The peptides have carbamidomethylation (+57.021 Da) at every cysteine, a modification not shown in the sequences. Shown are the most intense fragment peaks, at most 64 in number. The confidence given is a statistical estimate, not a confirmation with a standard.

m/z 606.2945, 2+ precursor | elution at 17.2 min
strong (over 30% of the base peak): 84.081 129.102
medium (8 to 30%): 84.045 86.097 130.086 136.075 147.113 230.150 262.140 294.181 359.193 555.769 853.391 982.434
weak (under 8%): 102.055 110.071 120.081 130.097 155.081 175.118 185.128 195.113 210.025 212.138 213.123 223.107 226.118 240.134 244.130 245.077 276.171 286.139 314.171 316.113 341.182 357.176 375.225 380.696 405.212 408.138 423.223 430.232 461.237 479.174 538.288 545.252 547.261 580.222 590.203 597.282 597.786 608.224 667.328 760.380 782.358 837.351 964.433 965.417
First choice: TKEADEYLDK, firm
Modifications: none; Molecular formula: C52H82N12O21; Calculated mass: 1210.5717 Da; Matched intensity: 83%; Backbone bonds with an ion: 9 of 9; Organism: Homo sapiens; Observed mass: 1210.574 Da; Order not shown by the fragments: none
What each peak is:
| m/z | ion |
|---|---|
| 84.05 | immonium E-H2O |
| 84.08 | immonium K-NH3 |
| 86.10 | immonium L/I |
| 102.06 | immonium E |
| 129.10 | y1-H2O |
| 130.09 | y1-NH3 |
| 136.08 | immonium Y |
| 147.11 | y1 |
| 212.14 | b2-H2O |
| 213.12 | b2-NH3 |
| 230.15 | b2 |
| 244.13 | y2-H2O |
| 245.08 | DE internal |
| 262.14 | y2 |
| 316.11 | EAD internal |
| 341.18 | b3-H2O |
| 359.19 | b3 |
| 375.23 | y3 |
| 408.14 | DEY internal |
| 430.23 | b4 |
| 479.17 | ADEY internal |
| 538.29 | y4 |
| 545.25 | b5 |
| 547.26 | y9-NH3^2 |
| 555.77 | y9^2 |
| 597.28 | prec-H2O^2 |
| 597.79 | prec-NH3^2 |
| 667.33 | y5 |
| 782.36 | y6 |
| 837.35 | b7 |
| 853.39 | y7 |
| 964.43 | y8-H2O |
| 965.42 | y8-NH3 |
| 982.43 | y8 |

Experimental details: The sample was taken from Homo sapiens. Recorded for this sample: strain: LoVo. Enzyme used for proteolysis: trypsin. Fragmentation method: HCD.